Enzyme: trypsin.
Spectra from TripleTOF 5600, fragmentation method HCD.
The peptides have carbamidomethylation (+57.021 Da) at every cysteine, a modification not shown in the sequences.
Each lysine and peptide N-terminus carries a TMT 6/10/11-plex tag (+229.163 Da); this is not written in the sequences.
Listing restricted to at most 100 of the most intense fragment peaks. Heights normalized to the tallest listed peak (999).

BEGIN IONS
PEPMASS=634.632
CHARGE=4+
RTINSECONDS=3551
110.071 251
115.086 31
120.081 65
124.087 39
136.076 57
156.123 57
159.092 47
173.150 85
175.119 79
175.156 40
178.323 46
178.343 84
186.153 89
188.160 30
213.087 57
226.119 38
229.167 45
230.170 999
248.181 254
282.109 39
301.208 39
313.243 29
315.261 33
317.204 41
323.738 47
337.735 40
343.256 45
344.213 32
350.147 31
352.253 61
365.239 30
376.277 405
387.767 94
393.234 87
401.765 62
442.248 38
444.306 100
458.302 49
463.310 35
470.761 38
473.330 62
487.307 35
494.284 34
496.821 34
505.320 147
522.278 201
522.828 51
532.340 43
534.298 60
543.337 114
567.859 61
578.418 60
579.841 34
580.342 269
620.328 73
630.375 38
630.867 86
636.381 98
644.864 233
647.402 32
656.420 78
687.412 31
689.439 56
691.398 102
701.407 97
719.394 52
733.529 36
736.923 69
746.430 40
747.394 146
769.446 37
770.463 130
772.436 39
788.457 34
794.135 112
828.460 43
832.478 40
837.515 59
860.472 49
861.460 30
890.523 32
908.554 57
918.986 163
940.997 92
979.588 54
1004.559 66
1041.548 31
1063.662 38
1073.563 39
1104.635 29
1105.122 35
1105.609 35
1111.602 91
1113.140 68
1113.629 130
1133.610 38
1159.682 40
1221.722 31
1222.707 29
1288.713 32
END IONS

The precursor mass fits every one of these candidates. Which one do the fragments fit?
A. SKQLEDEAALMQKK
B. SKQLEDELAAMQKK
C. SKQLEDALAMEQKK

Result: B, SKQLEDELAAMQKK. Matches among the b and y ions: 14 for A, 19 for B and 10 for C.

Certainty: 99%
Fragment matches: y1+ = 376.277, y2+ = 733.529, y4++ = 496.821, y5+ = 1063.662, y5++ = 532.340, y6++ = 567.859, y9++ = 746.430, b1+ = 317.204, b2++ = 337.735, b3++ = 401.765, b4++ = 458.302, b5++ = 522.828, b6+ = 1159.682, b6++ = 580.342, b7+ = 1288.713, b7++ = 644.864, b8++ = 701.407, b9++ = 736.923, b10++ = 772.436, parent-NH3++++ = 630.375, intact tag = 230.170